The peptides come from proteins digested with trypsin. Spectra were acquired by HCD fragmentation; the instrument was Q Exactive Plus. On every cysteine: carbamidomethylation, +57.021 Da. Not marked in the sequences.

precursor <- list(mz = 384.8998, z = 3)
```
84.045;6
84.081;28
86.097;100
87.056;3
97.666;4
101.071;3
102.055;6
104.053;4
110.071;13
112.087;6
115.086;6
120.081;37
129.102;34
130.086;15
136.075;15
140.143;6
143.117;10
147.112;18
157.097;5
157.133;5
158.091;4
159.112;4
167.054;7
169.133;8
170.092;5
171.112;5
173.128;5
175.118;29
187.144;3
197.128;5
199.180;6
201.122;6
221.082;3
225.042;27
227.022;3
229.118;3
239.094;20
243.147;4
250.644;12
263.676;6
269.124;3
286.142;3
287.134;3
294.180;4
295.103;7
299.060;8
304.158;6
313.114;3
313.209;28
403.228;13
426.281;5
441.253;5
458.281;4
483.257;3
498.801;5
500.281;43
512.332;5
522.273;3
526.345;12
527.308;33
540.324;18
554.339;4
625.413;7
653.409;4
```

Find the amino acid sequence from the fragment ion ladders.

The precursor sits at m/z 384.8998 with charge 3+, so the neutral mass is 1151.678 Da.

The y series is read from the C-terminus and starts from water plus a proton (19.018):
y1 175.118: +156.100 = R
y2 304.158: +129.040 = E
y3 403.228: +99.070 = V
y4 500.281: +97.053 = P
Delta (MH+ - last y): 652.40 = an open gap

In the b series, reading runs from the N-terminus and begins at a proton (1.007):
b(n) 157.097: +156.090 = perhaps R, or G + V (order unknown)
b(n) 426.281: +269.184 = perhaps L/I + R (order unknown)
b(n) 540.324: +114.043 = N
b(n) 653.409: +113.085 = L/I

Putting the steps together: <gap 156.090><gap 269.184>NLPVER. This is not a full sequence. Any L could be I.

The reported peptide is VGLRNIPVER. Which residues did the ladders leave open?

Gap 156.090 -> VG (156.090)
Gap 269.184 -> LR (269.185)
Peptide mass: 1151.677 Da (calculated).

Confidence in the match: near certain
Fragment annotation:
m/z 84.045: immonium E-18
m/z 86.097: immonium L/I
m/z 87.056: immonium N
m/z 102.055: immonium E
m/z 112.087: immonium R-17
m/z 129.102: a(2)
m/z 143.117: internal-GL-28
m/z 157.097: b(2)
m/z 158.091: y(1)-17
m/z 169.133: internal-PV-28
m/z 171.112: internal-GL
m/z 175.118: y(1)
m/z 197.128: internal-PV
m/z 201.122: internal-VE-28
m/z 229.118: internal-VE
m/z 250.644: y(4)^2
m/z 287.134: y(2)-17
m/z 304.158: y(2)
m/z 403.228: y(3)
m/z 426.281: b(4)
m/z 441.253: internal-GLRN
m/z 483.257: y(4)-17
m/z 498.801: y(8)^2
m/z 500.281: y(4)
m/z 512.332: a(5)
m/z 527.308: y(9)^2
m/z 540.324: b(5)
m/z 625.413: a(6)
m/z 653.409: b(6)